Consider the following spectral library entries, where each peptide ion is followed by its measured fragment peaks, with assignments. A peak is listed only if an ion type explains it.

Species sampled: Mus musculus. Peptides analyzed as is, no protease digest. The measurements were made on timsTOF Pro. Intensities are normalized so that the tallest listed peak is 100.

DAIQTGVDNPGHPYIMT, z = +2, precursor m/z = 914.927
300.151; 36% b3
428.209; 35% b4
529.257; 80% b5
568.263; 28% b6-18
586.276; 27% b6
624.306; 62% y5
685.348; 24% b7
701.331; 19% y13(2+)
761.359; 22% y6
906.406; 34% p-17(2+)
1029.478; 46% y9
1050.492; 21% b11-18
1144.503; 84% y10
1243.568; 38% y11
1300.599; 100% y12
1401.639; 55% y13
1511.684; 32% y14-18
1529.687; 66% y14
Chance of being right: 99%

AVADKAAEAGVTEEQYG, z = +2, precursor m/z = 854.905
360.136; 11% internal TEE
479.175; 11% y4-17
488.196; 19% internal TEEQ
556.306; 12% b6
625.241; 11% y5
627.342; 42% b7
726.288; 30% y6
756.379; 79% b8
827.423; 44% b9
882.376; 15% y8
884.439; 39% b10
953.419; 20% y9
983.512; 100% b11
1066.531; 24% b12-18
1084.550; 55% b12
1195.592; 15% b13-18
1213.599; 21% b13
1342.643; 52% b14
1470.704; 61% b15
1633.762; 40% b16
Chance of being right: 99%

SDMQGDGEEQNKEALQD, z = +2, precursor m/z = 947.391
446.215; 15% y4
575.260; 12% y5
634.207; 18% b6
703.355; 18% y6
751.781; 15% b14-17(2+)
820.260; 46% b8
846.357; 16% y15(2+)
938.365; 23% p-18(2+)
945.447; 12% y8
1074.508; 41% y9
1260.550; 41% y11
1375.570; 21% y12
1432.604; 16% y13
1519.582; 54% b14
1614.665; 19% b15-18
1632.674; 67% b15
1760.690; 100% b16
Chance of being right: 99%